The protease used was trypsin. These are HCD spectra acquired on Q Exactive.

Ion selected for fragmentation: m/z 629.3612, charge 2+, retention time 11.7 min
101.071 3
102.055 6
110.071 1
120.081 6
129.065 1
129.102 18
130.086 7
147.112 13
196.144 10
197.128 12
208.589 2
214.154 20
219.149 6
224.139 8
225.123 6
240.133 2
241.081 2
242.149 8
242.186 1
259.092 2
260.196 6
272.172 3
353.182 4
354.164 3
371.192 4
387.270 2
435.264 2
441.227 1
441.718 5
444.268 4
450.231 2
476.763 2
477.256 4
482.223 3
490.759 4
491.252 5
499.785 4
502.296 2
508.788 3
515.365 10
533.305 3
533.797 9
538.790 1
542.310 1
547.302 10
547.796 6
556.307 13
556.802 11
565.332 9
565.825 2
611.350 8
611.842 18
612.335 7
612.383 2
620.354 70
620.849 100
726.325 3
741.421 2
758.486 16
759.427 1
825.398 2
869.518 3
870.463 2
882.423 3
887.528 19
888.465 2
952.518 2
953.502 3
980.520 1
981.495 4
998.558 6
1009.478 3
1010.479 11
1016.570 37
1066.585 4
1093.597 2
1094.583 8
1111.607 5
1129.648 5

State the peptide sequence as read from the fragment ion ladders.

Precursor (2+) at m/z 629.3612: neutral mass 1256.708 Da.

y ladder as read from the C-terminus, with water plus a proton (19.018) as the base:
y1 147.112: +128.094 = K
y2 260.196: +113.084 = L/I
y4 515.365: +255.169 = possibly R + V
y6 758.486: +243.121 = possibly D + K, or R + S
y7 887.528: +129.042 = E
y8 1016.570: +129.042 = E
y9 1129.648: +113.078 = L/I
Step from the last y ion to MH+: 128.07 = Q

b-ion series, N-terminus onward, starting at 1.007 (a proton):
b2 242.149: +241.142 = possibly L/I + Q
b3 371.192: +129.043 = E
b 1111.607: +740.415 = a gap (residues unknown)
The gap from the last b ion to the whole peptide (MH+, less water) is 128.10, which corresponds to K

That gives QLEE[gap 243.121][gap 255.169]LK; these steps do not settle the rest. Each L may be isoleucine.

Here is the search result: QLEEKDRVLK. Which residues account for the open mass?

KD weighs 243.122, for the gap of 243.121.
RV weighs 255.170, for the gap of 255.169.
Peptide mass: 1256.709 Da (calculated).

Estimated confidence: 99%
Annotation:
a_1 101.071
imm(E) 102.055
y_1-H2O 129.102
y_1-NH3 130.086
y_1 147.112
a_2 214.154
b_2-H2O 224.139
b_2-NH3 225.123
int. EE-H2O 241.081
b_2 242.149
y_2-H2O 242.186
int. EE 259.092
y_2 260.196
b_3-H2O 353.182
b_3-NH3 354.164
b_3 371.192
y_7-H2O++ 435.264
b_7-H2O++ 441.227
b_7-NH3++ 441.718
y_7++ 444.268
b_7++ 450.231
b_4-H2O 482.223
b_8-H2O++ 490.759
b_8-NH3++ 491.252
y_8-H2O++ 499.785
y_8++ 508.788
y_4 515.365
b_9-H2O++ 547.302
b_9-NH3++ 547.796
b_9++ 556.307
y_9++ 565.332
y_5-H2O 612.383
p-H2O++ 620.354
p-NH3++ 620.849
b_6-NH3 726.325
y_6 758.486
y_7-H2O 869.518
b_7-NH3 882.423
y_7 887.528
b_8-H2O 980.520
b_8-NH3 981.495
y_8-H2O 998.558
y_8 1016.570
b_9-H2O 1093.597
b_9-NH3 1094.583
b_9 1111.607
y_9 1129.648